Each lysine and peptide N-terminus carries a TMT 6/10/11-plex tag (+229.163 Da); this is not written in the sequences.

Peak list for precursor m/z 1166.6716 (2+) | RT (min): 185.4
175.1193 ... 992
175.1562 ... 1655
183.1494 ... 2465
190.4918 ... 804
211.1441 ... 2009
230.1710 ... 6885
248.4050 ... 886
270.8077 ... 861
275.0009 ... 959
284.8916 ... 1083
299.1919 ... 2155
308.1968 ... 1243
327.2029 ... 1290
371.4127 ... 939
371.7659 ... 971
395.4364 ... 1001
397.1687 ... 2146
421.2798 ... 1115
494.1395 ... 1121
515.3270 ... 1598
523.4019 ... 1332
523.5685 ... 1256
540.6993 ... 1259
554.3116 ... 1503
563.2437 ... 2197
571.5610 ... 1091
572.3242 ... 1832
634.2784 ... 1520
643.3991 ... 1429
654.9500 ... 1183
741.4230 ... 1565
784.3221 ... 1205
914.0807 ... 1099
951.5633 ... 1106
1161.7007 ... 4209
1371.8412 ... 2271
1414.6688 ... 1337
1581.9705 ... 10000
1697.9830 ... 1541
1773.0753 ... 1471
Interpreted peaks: 175.1193 y1 | 515.3270 y5 | 741.4230 y7 | 951.5633 y9 | 1161.7007 y11 | 1371.8412 y13 | 1581.9705 y15 | 397.1687 b1 | 563.2437 b3-H2O | 554.3116 b4-H3PO4 | 634.2784 b4-H2O | 183.1494 internal PL-CO | 211.1441 internal PL | 308.1968 internal PLP | 421.2798 internal PLPL | 230.1710 cleaved tag
Proposed peptides: {"S(ph)PSAVPLPLPLPLPEVAGIR": "90%"}
Modifications: phosphorylation on S1
Elemental formula: C103[13C]4H180N24[15N]O30P
Calculated mass: 2331.3170 Da
Neutral mass: 2331.329 Da
Residues the ladder does not order: P2-V5, P6-L7, P8-L9, P10-L11, P12-L13, P14-E15, V16-I19

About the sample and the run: Species sampled: Arabidopsis thaliana. Thylakoid membrane proteins digested, TMT 6-plex labelled, mid-pH RPLC fractionated (24 concatenated fractions, 12 combined for Fe3+-NTA IMAC phosphopeptide enrichment); nanoLC (100 cm C18, 240 min gradient) Q Exactive HCD data-dependent acquisition. Enzyme: trypsin. Measured on Q Exactive.